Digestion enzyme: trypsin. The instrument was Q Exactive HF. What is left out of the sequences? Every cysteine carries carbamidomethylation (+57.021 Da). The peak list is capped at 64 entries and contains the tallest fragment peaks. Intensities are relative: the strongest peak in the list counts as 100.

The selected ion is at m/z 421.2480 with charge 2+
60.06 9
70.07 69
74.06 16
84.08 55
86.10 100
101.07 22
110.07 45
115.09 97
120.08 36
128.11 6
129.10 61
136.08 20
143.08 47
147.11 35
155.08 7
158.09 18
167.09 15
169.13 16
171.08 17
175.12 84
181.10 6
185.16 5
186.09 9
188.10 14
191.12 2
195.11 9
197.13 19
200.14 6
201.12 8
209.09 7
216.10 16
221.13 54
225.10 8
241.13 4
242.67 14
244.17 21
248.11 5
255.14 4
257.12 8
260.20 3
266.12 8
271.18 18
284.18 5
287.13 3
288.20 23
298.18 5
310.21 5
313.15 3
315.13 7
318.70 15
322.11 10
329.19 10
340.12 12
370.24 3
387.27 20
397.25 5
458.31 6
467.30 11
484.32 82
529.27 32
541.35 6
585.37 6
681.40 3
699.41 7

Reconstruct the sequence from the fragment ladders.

Since the precursor at m/z 421.2480 has charge 2+, its neutral mass is 840.481 Da.

For the y series, read from the C-terminus and start from water plus a proton (19.018):
y1 175.12: +156.10 = R
y2 288.20: +113.08 = L/I
y3 387.27: +99.07 = V
y4 484.32: +97.05 = P
y5 585.37: +101.05 = T
y6 699.41: +114.04 = N
Whole peptide (MH+) minus the last y ion: 142.08 = a mass that would fit A + A

Reading from the N-terminal end, the b series starts at a proton (1.007):
b2 143.08: +142.07 = a mass that would fit A + A
b3 257.12: +114.04 = N

Putting the steps together: <gap 142.07>NTPVLR. This is not a full sequence. Each L may be isoleucine.

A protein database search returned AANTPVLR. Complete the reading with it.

AA weighs 142.074, for the gap of 142.07.
Whole peptide: calculated 840.482 Da, measured 840.481.

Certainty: secure
What each peak is:
| m/z | ion |
|---|---|
| 86.10 | Imm-L/I |
| 115.09 | a2 |
| 175.12 | y1 |
| 484.32 | y4 |
| 70.07 | Imm-P |
| 143.08 | b2 |
| 288.20 | y2 |
| 387.27 | y3 |
| 197.13 | internal-PV |
| 158.09 | y1-NH3 |
| 271.18 | y2-NH3 |
| 216.10 | internal-NT |
| 74.06 | Imm-T |
| 169.13 | internal-PV-CO |
| 242.67 | y4 2+ |
| 188.10 | internal-NT-CO |
| 467.30 | y4-NH3 |
| 186.09 | internal-AN |
| 257.12 | b3 |
| 699.41 | y6 |
| 585.37 | y5 |
| 310.21 | internal-PVL |
| 284.18 | y5-H2O 2+ |
| 313.15 | internal-NTP |
| 681.40 | y6-H2O |
| 287.13 | internal-ANT |
| 370.24 | y3-NH3 |